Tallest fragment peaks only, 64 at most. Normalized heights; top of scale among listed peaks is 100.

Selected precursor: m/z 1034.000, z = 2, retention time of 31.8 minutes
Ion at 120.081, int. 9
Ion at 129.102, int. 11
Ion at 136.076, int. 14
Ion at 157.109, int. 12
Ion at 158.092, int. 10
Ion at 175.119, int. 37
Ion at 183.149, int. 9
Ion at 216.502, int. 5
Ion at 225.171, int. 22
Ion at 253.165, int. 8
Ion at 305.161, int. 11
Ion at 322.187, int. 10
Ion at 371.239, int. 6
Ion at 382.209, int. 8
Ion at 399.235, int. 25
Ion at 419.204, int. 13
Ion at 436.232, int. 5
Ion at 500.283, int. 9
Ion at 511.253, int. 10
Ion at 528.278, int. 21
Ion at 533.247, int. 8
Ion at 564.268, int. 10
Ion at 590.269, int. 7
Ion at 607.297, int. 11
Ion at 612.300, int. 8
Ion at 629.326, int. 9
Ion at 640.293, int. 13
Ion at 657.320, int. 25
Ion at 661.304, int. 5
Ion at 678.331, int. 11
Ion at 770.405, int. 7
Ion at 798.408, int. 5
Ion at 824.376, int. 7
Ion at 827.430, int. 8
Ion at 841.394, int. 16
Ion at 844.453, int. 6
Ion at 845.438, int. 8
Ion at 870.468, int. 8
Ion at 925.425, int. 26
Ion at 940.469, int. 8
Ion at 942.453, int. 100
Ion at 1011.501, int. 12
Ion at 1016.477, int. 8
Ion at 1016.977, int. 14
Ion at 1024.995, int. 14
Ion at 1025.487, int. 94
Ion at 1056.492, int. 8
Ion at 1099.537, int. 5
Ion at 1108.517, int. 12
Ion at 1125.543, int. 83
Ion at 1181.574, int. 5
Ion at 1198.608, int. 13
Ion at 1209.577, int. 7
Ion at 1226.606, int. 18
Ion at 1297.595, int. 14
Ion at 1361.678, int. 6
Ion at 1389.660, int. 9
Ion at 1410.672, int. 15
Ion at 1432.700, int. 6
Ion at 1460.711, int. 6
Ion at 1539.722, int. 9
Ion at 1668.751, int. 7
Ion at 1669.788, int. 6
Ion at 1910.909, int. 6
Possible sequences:
#1 RIEEELGDNAVYAGNNFR, almost certain, 99%
Modifications: none | Share of listed intensity explained: 87% | Cleavages seen: 15 of 17 | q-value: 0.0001 | From protein: Enolase (ENO, Q9HDT3) | Termini: one end was not made by the enzyme | Order not shown by the fragments: I2-E3, G14-N15
Fragment annotation:
- 120.08: immonium F
- 136.08: immonium Y
- 157.11: y(1)-H2O
- 158.09: y(1)-NH3
- 175.12: y(1)
- 253.17: b(2)-NH3
- 305.16: y(2)-NH3
- 322.19: y(2)
- 371.24: a(3)
- 382.21: b(3)-NH3
- 399.24: b(3)
- 419.20: y(3)-NH3
- 436.23: y(3)
- 500.28: a(4)
- 511.25: b(4)-NH3
- 528.28: b(4)
- 533.25: y(4)-NH3
- 564.27: b(10)²⁺
- 590.27: y(5)-NH3
- 607.30: y(5)
- 629.33: a(5)
- 640.29: b(5)-NH3
- 657.32: b(5)
- 661.30: y(6)-NH3
- 678.33: y(6)
- 770.41: b(6)
- 824.38: y(7)-NH3
- 827.43: b(7)
- 841.39: y(7)
- 925.43: b(8)-NH3
- 940.47: y(8)
- 942.45: b(8)
- 1011.50: y(9)
- 1025.00: p-H2O²⁺
- 1025.49: p-NH3²⁺
- 1056.49: b(9)
- 1108.52: y(10)-NH3
- 1125.54: y(10)
- 1198.61: a(11)
- 1209.58: b(11)-NH3
- 1226.61: b(11)
- 1297.60: y(12)
- 1361.68: a(12)
- 1389.66: b(12)
- 1410.67: y(13)
- 1432.70: a(13)
- 1460.71: b(13)
- 1539.72: y(14)
- 1668.75: y(15)
- 1910.91: y(17)

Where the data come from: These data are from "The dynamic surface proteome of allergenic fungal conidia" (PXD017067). Sample details: organism: Alternaria alternata; material: resting conidia. Cleavage enzyme: trypsin. The instrument in this experiment was Q Exactive.